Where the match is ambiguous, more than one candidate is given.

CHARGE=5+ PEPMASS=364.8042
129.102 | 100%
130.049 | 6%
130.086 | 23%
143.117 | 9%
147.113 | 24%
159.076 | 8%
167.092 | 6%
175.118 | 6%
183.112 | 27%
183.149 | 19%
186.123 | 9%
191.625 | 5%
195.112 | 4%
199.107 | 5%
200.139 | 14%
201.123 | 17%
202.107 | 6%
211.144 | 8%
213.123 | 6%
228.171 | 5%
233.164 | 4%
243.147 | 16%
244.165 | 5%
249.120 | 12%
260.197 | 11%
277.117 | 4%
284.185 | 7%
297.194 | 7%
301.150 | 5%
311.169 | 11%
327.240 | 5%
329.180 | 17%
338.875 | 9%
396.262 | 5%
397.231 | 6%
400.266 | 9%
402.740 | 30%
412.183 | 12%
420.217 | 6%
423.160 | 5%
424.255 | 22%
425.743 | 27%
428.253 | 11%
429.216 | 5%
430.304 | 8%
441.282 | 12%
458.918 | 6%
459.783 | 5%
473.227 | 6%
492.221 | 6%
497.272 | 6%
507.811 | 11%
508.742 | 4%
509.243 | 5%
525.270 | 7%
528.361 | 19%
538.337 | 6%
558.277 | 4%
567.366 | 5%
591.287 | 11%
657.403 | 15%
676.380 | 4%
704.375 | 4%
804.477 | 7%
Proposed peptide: KAEVEGKDLPE[Carbamidomethyl]HAVLK
Confidence in the match: 55%
Close rivals: KAEVE[Carbamidomethyl]GKDLPEHAVLK, 5%; KAEVEGKD[Carbamidomethyl]LPEHAVLK, 5%; something unlisted, 35%
The doubt is over which residue is modified.
Precursor neutral mass: 1818.985 Da
Explained peaks under the best match:
129.102 | 100% y1-H2O
130.049 | 6% unassigned
130.086 | 23% y1-NH3
143.117 | 9% unassigned
147.113 | 24% y1
159.076 | 8% unassigned
167.092 | 6% unassigned
175.118 | 6% unassigned
183.112 | 27% b2-NH3
183.149 | 19% unassigned
186.123 | 9% unassigned
191.625 | 5% unassigned
195.112 | 4% unassigned
199.107 | 5% unassigned
200.139 | 14% b2
201.123 | 17% unassigned
202.107 | 6% unassigned
211.144 | 8% unassigned
213.123 | 6% unassigned
228.171 | 5% unassigned
233.164 | 4% unassigned
243.147 | 16% unassigned
244.165 | 5% unassigned
249.120 | 12% unassigned
260.197 | 11% y2
277.117 | 4% unassigned
284.185 | 7% y5++
297.194 | 7% unassigned
301.150 | 5% int(GKD)
311.169 | 11% b3-H2O
327.240 | 5% unassigned
329.180 | 17% b3
338.875 | 9% unassigned
396.262 | 5% unassigned
397.231 | 6% unassigned
400.266 | 9% unassigned
402.740 | 30% unassigned
412.183 | 12% unassigned
420.217 | 6% b8-H2O++
423.160 | 5% unassigned
424.255 | 22% unassigned
425.743 | 27% y7++
428.253 | 11% b4
429.216 | 5% b8++
430.304 | 8% y4
441.282 | 12% unassigned
458.918 | 6% unassigned
459.783 | 5% unassigned
473.227 | 6% unassigned
492.221 | 6% int(PE[Carbamidomethyl]HA)
497.272 | 6% unassigned
507.811 | 11% unassigned
508.742 | 4% unassigned
509.243 | 5% unassigned
525.270 | 7% unassigned
528.361 | 19% unassigned
538.337 | 6% unassigned
558.277 | 4% unassigned
567.366 | 5% y5
591.287 | 11% int(PE[Carbamidomethyl]HAV)
657.403 | 15% unassigned
676.380 | 4% unassigned
704.375 | 4% int(PE[Carbamidomethyl]HAVL)
804.477 | 7% unassigned

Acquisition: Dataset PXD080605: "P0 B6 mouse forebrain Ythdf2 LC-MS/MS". The biological material was derived from Mus musculus. Conditions of this sample: strain: C57BL/6; material: forebrain; time: postnatal day 0; genotype: Mettl14 conditional knockout (Nestin-Cre); treatment: Ythdf2 antibody pull-down; extract: co-immunoprecipitation, in-gel digest. Proteins were proteolysed with trypsin. Instrument: Q Exactive Plus; fragmentation: HCD.